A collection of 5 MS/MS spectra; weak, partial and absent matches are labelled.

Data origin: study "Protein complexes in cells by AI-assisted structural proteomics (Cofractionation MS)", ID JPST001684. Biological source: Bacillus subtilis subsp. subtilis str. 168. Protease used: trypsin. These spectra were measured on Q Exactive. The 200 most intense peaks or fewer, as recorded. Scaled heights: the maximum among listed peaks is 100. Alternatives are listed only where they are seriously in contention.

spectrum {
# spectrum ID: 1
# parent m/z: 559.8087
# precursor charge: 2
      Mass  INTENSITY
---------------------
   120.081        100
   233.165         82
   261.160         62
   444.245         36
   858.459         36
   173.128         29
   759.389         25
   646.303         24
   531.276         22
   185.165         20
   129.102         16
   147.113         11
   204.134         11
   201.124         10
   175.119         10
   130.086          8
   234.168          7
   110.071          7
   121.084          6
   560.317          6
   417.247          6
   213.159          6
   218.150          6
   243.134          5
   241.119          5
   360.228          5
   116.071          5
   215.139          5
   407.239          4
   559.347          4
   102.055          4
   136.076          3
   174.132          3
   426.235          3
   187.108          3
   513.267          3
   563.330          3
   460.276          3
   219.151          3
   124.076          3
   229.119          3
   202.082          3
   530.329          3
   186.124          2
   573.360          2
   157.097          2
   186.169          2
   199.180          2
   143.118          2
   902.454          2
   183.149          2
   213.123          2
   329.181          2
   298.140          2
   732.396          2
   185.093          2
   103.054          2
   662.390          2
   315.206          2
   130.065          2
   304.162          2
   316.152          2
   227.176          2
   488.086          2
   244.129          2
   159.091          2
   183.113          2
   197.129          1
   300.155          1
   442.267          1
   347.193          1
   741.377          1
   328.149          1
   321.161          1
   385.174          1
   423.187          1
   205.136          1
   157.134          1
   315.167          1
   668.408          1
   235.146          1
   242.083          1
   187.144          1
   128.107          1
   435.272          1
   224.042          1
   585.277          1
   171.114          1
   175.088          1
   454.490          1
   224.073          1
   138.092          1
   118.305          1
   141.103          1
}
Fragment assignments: {"147.113": "y1", "204.134": "y2", "347.193": "y3", "444.245": "y4", "531.276": "y5", "646.303": "y6", "759.389": "y7", "858.459": "y8", "261.160": "b2", "360.228": "b3", "129.102": "y1-H2O", "130.086": "y1-NH3", "186.124": "y2-H2O", "187.108": "y2-NH3", "329.181": "y3-H2O", "426.235": "y4-H2O", "513.267": "y5-H2O", "741.377": "y7-H2O", "233.165": "a2", "157.097": "int(SP-CO)", "185.093": "int(SP)", "185.165": "int(LV-CO)", "201.124": "int(ID-CO)", "213.123": "int(PE(me)-CO)", "213.159": "int(LV)", "229.119": "int(ID)", "241.119": "int(PE(me))", "298.140": "int(PE(me)G)", "316.152": "int(IDS)", "328.149": "int(SPE(me))", "385.174": "int(SPE(me)G)", "120.081": "immonium F", "121.084": "immonium F iso1", "186.169": "int(LV-CO) iso1", "205.136": "y2 iso1", "234.168": "a2 iso1"}
Peptide call: FLVIDSPE(me)GK
Assignment confidence: 0.90
Theoretical neutral mass: 1117.6019 Da; Residues the ladder does not order: F1-L2

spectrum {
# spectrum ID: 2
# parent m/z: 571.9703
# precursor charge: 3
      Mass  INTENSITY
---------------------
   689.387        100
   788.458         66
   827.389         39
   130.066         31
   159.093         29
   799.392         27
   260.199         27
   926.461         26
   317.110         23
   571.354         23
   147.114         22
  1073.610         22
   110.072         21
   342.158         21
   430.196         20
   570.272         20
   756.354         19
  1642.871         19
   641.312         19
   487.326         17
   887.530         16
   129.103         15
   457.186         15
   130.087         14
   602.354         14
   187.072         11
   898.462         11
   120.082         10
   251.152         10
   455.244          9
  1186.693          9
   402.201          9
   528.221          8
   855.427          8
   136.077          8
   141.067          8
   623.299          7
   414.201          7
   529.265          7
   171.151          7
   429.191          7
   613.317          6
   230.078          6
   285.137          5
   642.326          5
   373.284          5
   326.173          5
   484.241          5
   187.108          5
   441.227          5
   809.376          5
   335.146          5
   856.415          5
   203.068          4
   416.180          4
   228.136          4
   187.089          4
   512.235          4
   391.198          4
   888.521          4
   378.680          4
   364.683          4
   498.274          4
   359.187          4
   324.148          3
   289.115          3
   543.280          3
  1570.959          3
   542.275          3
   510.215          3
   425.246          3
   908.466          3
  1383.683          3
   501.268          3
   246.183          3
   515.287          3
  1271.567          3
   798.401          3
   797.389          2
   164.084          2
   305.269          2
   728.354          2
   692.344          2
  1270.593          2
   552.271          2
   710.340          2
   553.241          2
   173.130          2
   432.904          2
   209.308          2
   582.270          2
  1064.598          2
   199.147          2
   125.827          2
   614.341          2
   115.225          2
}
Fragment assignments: {"147.114": "y1", "260.199": "y2", "373.284": "y3", "487.326": "y4", "602.354": "y5", "689.387": "y6", "788.458": "y7", "887.530": "y8", "1073.610": "y9", "1186.693": "y10", "1642.871": "y14", "187.072": "b2", "528.221": "b5", "641.312": "b6", "827.389": "b7", "414.201": "b7^2+", "926.461": "b8", "129.103": "y1-H2O", "130.087": "y1-NH3", "510.215": "b5-H2O", "623.299": "b6-H2O", "809.376": "b7-H2O", "613.317": "a6", "799.392": "a7", "898.462": "a8", "171.151": "int(VV-CO)", "187.108": "int(VS)", "199.147": "int(VV)", "203.068": "int(SD)", "228.136": "int(NL)", "230.078": "int(DN)", "251.152": "int(HL)", "285.137": "int(FH)", "317.110": "int(SDN)", "342.158": "int(GFH)", "416.180": "int(VSDN)", "430.196": "int(SDNL)", "455.244": "int(GFHL)", "457.186": "int(N(deam)GFH)", "110.072": "immonium H", "120.082": "immonium F", "159.093": "immonium W"}
Peptide call: AN(deam)GFHLWVVSDNLLK
Assignment confidence: 0.98
Theoretical neutral mass: 1712.8886 Da; Residues the ladder does not order: G3-H5

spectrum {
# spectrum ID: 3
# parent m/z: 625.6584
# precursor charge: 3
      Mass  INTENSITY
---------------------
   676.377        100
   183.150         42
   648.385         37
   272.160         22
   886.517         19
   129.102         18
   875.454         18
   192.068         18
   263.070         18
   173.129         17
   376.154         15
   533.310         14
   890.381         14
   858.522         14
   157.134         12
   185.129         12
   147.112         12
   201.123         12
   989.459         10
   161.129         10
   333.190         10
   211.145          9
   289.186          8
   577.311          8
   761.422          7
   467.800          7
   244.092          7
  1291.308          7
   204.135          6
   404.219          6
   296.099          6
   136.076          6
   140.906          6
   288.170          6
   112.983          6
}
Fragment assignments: none
Peptide call: no reliable match

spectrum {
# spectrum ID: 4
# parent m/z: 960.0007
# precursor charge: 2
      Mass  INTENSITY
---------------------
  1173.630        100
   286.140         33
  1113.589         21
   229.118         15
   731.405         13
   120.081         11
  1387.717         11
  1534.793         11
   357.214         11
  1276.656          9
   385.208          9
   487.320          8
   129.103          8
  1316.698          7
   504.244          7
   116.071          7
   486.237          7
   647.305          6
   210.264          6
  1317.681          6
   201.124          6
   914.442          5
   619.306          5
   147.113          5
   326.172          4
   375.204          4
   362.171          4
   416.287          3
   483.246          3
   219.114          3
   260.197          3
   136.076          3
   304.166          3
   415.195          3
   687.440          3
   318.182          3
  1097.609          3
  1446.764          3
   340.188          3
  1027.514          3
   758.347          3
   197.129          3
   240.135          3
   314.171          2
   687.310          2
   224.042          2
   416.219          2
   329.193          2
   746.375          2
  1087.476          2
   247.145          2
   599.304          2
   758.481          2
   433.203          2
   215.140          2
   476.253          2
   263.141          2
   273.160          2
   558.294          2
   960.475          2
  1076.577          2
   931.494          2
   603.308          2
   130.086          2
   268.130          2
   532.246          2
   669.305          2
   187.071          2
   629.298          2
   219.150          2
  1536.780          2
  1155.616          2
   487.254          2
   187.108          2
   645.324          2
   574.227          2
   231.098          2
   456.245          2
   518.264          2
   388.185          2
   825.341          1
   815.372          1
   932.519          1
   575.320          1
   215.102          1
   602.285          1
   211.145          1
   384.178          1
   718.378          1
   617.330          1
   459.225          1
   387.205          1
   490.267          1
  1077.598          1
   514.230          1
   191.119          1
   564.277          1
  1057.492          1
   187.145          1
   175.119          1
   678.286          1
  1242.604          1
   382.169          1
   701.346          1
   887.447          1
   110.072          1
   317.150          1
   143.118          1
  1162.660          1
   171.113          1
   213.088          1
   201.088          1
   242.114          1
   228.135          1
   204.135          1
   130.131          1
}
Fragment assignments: {"147.113": "y1", "260.197": "y2", "416.287": "y4", "487.320": "y5", "687.440": "y7", "758.481": "y8", "932.519": "y9", "1076.577": "y11", "1173.630": "y12", "1316.698": "y13", "1387.717": "y14", "1534.793": "y15", "229.118": "b2", "286.140": "b3", "385.208": "b4", "603.308": "b6", "746.375": "b7", "129.103": "y1-H2O", "130.086": "y1-NH3", "1155.616": "y12-H2O", "268.130": "b3-H2O", "201.124": "a2", "357.214": "a4", "575.320": "a6", "718.378": "a7", "187.071": "int(EG)", "187.108": "int(AE[+14.0157]-CO)", "191.119": "int(FA-CO)", "215.102": "int(AE[+14.0157])", "219.114": "int(FA)", "219.150": "int(VF-CO)", "228.135": "int(AGV)", "242.114": "int(PGS)", "247.145": "int(VF)", "304.166": "int(GVF)", "318.182": "int(VFA)", "362.171": "int(FAE[+14.0157])", "375.204": "int(GVFA)", "459.225": "int(FAE[+14.0157]P)", "574.227": "int(PGSC[+71.0371]AS)", "120.081": "immonium F"}
Peptide call: VEGVFAE[+14.0157]PGSC[+71.0371]ASIAGVLK
Assignment confidence: 0.40

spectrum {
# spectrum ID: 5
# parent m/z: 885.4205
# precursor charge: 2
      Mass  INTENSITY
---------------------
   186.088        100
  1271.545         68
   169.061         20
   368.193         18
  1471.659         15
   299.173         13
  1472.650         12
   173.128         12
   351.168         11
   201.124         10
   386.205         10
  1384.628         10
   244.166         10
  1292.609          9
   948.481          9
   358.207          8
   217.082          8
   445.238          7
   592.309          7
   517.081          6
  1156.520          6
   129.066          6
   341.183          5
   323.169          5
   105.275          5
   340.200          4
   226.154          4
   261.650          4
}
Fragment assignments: {"244.166": "y2", "358.207": "y3", "445.238": "y4", "592.309": "y5", "1156.520": "y10", "1271.545": "y11", "1384.628": "y12", "1471.659": "y13", "186.088": "b2", "299.173": "b3", "386.205": "b4", "226.154": "y2-H2O", "341.183": "y3-NH3", "169.061": "b2-NH3", "368.193": "b4-H2O", "173.128": "int(IS-CO)", "201.124": "int(IS)", "1472.650": "y13 iso1"}
Peptide call: GQISIN(deam)GNETYFSNPK
Assignment confidence: 0.98
Theoretical neutral mass: 1768.8268 Da; Residues the ladder does not order: G1-Q2, G7-Y11, P15-K16